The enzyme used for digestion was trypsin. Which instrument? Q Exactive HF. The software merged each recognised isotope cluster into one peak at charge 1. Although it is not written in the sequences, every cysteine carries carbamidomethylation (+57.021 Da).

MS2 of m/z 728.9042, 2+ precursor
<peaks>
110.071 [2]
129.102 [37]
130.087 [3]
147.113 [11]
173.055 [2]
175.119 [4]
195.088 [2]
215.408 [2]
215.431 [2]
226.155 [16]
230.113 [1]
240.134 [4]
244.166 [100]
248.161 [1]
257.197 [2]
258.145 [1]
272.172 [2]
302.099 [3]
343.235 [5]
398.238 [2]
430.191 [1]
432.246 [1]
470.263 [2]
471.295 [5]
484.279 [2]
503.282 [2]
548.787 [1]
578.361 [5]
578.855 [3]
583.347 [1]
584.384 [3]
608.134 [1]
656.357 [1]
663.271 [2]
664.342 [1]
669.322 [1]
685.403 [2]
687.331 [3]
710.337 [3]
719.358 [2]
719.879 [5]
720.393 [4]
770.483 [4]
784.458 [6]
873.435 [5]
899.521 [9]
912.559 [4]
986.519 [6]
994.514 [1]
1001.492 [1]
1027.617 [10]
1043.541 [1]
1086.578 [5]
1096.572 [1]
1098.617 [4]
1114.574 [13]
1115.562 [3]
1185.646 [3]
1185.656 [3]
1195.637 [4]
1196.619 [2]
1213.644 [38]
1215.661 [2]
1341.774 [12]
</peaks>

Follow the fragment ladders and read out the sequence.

The 2+ precursor at m/z 728.9042 corresponds to a neutral mass of 1455.794 Da.

Take water plus a proton (19.018) as the start and read the y series from the C-terminus:
y1 147.113: +128.095 = K
y2 244.166: +97.053 = P
y3 343.235: +99.069 = V
y ion 471.295: +128.060 = a mass that would fit Q, or A + G
y ion 584.384: +113.089 = L/I
y ion 770.483: +186.099 = a mass that would fit W, or S + V
y ion 899.521: +129.038 = E
y ion 1027.617: +128.096 = K
y ion 1341.774: +314.157 = a mass that would fit K + W, or Q + W
Last y -> MH+ (whole peptide): 115.03 = D

b ions in order from the N-terminus, measured from a proton (1.007):
b2 173.055: +172.048 = a mass that would fit D + G
b3 302.099: +129.044 = E
b4 430.191: +128.092 = K
b6 687.331: +257.140 = a mass that would fit E + K, or R + T
b8 873.435: +186.104 = a mass that would fit S + V
b9 986.519: +113.084 = L/I
b10 1043.541: +57.022 = G
b11 1114.574: +71.033 = A
b12 1213.644: +99.070 = V
Whole peptide (MH+, less water) minus the last b ion: 225.15 = a mass that would fit K + P

Between the cleavages of b 173.055 and y 1341.774, by the precursor mass: 57.02 = G

The steps fix DGEKKE(186.104 Da)LGAVPK, where a mass stands for residues that they leave open. Leu and Ile weigh the same, so both are written L.

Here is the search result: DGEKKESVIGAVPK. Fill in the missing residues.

- SV: calculated 186.100, observed 186.104
Total: 1455.793 Da calculated, 1455.794 Da from the precursor.

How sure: very high
Peaks accounted for: y1 +K (147.113), y2 +P (244.166), y3 +V (343.235), y5 +GA (471.295), y6 +I (584.384), y8 +SV (770.483), y9 +E (899.521), y10 +K (1027.617), y11^2+ +K (578.361), y13 +GE (1341.774), b2 +DG (173.055), b3 +E (302.099), b4 +K (430.191), b6 +KE (687.331), b8 +SV (873.435), b9 +I (986.519), b10 +G (1043.541), b11 +A (1114.574), b12 +V (1213.644), y1-H2O (129.102), y1-NH3 (130.087), y2-H2O (226.155), b6-H2O (669.322), b11-H2O (1096.572), b11-H2O^2+ (548.787), b12-H2O (1195.637), b12-NH3 (1196.619), a11 (1086.578), a12 (1185.646), prec-NH3^2+ (720.393), internal-EK-H2O (240.134), internal-KK (257.197), internal-EK (258.145)